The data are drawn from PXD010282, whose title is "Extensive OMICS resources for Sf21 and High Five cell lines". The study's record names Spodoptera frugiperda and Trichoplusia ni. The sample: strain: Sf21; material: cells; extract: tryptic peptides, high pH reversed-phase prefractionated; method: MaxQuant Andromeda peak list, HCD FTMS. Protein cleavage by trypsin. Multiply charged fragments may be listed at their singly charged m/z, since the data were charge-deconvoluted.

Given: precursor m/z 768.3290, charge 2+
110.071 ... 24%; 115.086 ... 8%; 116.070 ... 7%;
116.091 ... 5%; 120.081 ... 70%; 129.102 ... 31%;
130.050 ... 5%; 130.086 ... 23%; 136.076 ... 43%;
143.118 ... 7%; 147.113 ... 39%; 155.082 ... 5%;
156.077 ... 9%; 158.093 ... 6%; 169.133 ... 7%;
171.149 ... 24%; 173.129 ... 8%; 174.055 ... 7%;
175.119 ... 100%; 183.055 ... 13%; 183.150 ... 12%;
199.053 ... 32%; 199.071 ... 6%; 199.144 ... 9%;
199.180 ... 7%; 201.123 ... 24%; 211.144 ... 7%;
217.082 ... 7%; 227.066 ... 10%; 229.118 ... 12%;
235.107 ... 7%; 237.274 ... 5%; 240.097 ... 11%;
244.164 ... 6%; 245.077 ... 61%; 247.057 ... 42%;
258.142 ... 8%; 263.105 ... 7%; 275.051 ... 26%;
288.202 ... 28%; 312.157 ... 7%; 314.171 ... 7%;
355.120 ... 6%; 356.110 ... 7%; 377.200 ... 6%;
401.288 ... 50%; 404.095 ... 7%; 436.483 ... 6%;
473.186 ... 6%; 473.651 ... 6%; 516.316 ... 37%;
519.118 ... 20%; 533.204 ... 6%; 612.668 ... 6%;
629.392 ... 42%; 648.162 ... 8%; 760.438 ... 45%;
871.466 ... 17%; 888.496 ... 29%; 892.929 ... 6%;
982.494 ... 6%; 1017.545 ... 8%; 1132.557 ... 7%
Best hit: C(pyrocam)MEDEQMLDLIR
Assignment confidence: moderate
Neutral mass: 1534.643 Da
Matched peaks:
110.071 ... 24% unassigned; 115.086 ... 8% unassigned; 116.070 ... 7% unassigned;
116.091 ... 5% unassigned; 120.081 ... 70% unassigned; 129.102 ... 31% unassigned;
130.050 ... 5% unassigned; 130.086 ... 23% unassigned; 136.076 ... 43% unassigned;
143.118 ... 7% unassigned; 147.113 ... 39% unassigned; 155.082 ... 5% unassigned;
156.077 ... 9% unassigned; 158.093 ... 6% y1-NH3; 169.133 ... 7% unassigned;
171.149 ... 24% unassigned; 173.129 ... 8% unassigned; 174.055 ... 7% unassigned;
175.119 ... 100% y1; 183.055 ... 13% unassigned; 183.150 ... 12% unassigned;
199.053 ... 32% unassigned; 199.071 ... 6% unassigned; 199.144 ... 9% unassigned;
199.180 ... 7% unassigned; 201.123 ... 24% int(LD-CO); 211.144 ... 7% unassigned;
217.082 ... 7% int(ED-CO); 227.066 ... 10% int(ED-H2O); 229.118 ... 12% int(LD);
235.107 ... 7% unassigned; 237.274 ... 5% unassigned; 240.097 ... 11% unassigned;
244.164 ... 6% unassigned; 245.077 ... 61% int(ED); 247.057 ... 42% a2;
258.142 ... 8% unassigned; 263.105 ... 7% unassigned; 275.051 ... 26% b2;
288.202 ... 28% y2; 312.157 ... 7% unassigned; 314.171 ... 7% unassigned;
355.120 ... 6% unassigned; 356.110 ... 7% unassigned; 377.200 ... 6% unassigned;
401.288 ... 50% y3; 404.095 ... 7% b3; 436.483 ... 6% unassigned;
473.186 ... 6% unassigned; 473.651 ... 6% unassigned; 516.316 ... 37% y4;
519.118 ... 20% b4; 533.204 ... 6% unassigned; 612.668 ... 6% unassigned;
629.392 ... 42% y5; 648.162 ... 8% b5; 760.438 ... 45% y6;
871.466 ... 17% y7-NH3; 888.496 ... 29% y7; 892.929 ... 6% unassigned;
982.494 ... 6% unassigned; 1017.545 ... 8% y8; 1132.557 ... 7% y9